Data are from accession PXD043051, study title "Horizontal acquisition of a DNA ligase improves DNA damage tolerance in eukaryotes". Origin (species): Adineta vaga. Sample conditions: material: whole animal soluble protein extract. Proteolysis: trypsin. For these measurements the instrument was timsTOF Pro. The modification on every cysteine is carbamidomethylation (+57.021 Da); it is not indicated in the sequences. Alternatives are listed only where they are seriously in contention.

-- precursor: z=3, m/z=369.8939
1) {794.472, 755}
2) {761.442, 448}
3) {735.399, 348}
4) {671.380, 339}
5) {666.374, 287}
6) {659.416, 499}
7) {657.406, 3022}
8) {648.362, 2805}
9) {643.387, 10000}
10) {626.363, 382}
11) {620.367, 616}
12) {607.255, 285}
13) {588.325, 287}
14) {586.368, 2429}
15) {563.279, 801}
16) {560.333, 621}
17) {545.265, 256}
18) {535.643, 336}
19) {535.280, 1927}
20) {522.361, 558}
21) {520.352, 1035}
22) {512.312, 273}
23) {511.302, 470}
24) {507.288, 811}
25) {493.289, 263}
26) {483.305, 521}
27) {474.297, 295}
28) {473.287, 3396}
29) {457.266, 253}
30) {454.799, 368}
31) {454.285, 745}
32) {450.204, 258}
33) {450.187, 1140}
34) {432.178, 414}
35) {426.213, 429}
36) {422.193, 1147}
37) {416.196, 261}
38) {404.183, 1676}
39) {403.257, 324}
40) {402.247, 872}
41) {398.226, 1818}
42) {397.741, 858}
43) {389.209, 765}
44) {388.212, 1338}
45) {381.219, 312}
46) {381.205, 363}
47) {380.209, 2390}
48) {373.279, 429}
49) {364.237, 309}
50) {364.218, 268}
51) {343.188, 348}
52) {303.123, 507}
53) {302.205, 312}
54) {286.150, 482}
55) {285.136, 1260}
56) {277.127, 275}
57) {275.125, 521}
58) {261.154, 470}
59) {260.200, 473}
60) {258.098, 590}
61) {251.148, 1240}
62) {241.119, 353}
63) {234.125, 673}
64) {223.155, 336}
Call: TVLHHFLIK
Conf.: strong, 90%
Lower-ranked matches: none close
Elemental formula: C54H86N14O11 | Precursor mass error: -0.2 ppm | Cleavages seen: 6 of 8 | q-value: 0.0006 | Residues whose order the peaks leave open: T1-V2, I8-K9
Matched peaks:
- y(2), 260.200
- y(3), 373.279
- y(4), 520.352
- y(5), 657.406
- y(6), 794.472
- y(6)++, 397.741
- y(7)++, 454.285
- b(5), 588.325
- b(6), 735.399
- a(5), 560.333
- prec-NH3+++, 364.218